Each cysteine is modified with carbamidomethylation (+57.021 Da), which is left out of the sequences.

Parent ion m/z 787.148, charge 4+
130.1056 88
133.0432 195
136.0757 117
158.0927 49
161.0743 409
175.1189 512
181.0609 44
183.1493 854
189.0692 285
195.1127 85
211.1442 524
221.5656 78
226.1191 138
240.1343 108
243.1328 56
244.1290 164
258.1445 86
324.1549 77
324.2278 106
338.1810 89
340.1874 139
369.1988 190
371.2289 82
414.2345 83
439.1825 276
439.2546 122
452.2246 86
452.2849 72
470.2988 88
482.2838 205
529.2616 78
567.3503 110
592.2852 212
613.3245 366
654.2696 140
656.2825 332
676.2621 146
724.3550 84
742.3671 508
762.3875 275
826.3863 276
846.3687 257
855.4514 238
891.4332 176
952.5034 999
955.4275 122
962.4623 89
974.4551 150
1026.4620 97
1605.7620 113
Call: GMEDKDGLKPIIDKPPEDSQPLEMLGHR
Conf.: 90%
Modified residues: none; Monoisotopic mass: 3144.5584 Da; Cleavages seen: 12 of 27; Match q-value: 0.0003; Protein match: Inter-alpha-trypsin inhibitor heavy chain H1 (ITIH1, A0A9L0S1S1); Taxon: Equus caballus; Precursor neutral mass: 3144.563 Da
Ion assignments:
130.1056 88 none
133.0432 195 none
136.0757 117 none
158.0927 49 y1-NH3
161.0743 409 a2
175.1189 512 y1
181.0609 44 none
183.1493 854 int PI-CO
189.0692 285 b2
195.1127 85 int PP
211.1442 524 int PI
221.5656 78 none
226.1191 138 int QP
240.1343 108 none
243.1328 56 int LE
244.1290 164 int DK
258.1445 86 none
324.1549 77 int PPE
324.2278 106 int PII
338.1810 89 none
340.1874 139 int PLE
369.1988 190 y3
371.2289 82 none
414.2345 83 int KDGL
439.1825 276 int PPED
439.2546 122 int PIID
452.2246 86 none
452.2849 72 none
470.2988 88 none
482.2838 205 y4
529.2616 78 none
567.3503 110 int PIIDK
592.2852 212 none
613.3245 366 y5
654.2696 140 int PPEDSQ
656.2825 332 none
676.2621 146 b6
724.3550 84 y6-H2O
742.3671 508 y6
762.3875 275 b14-NH3++
826.3863 276 none
846.3687 257 b8
855.4514 238 y7
891.4332 176 none
952.5034 999 y8
955.4275 122 none
962.4623 89 none
974.4551 150 b9
1026.4620 97 none
1605.7620 113 y14
Looks chimeric with: EKLVECLEGNCAEGLGM[+15.9949]NYR, charge 3, m/z 786.69; its peaks: b2 (258.1445); y2 (338.1810); b3 (371.2289); y3 (452.2246); b4 (470.2988); y5 (656.2825); y7 (826.3863); y8 (955.4275); y9 (1026.4620)

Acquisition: Species sampled: Equus caballus. The sample: material: synovial fluid; health: osteochondrosis; extract: ProteoMiner low-abundance protein enrichment, on-bead tryptic digest. Digestion enzyme: trypsin. Tandem mass spectra were obtained on Q Exactive.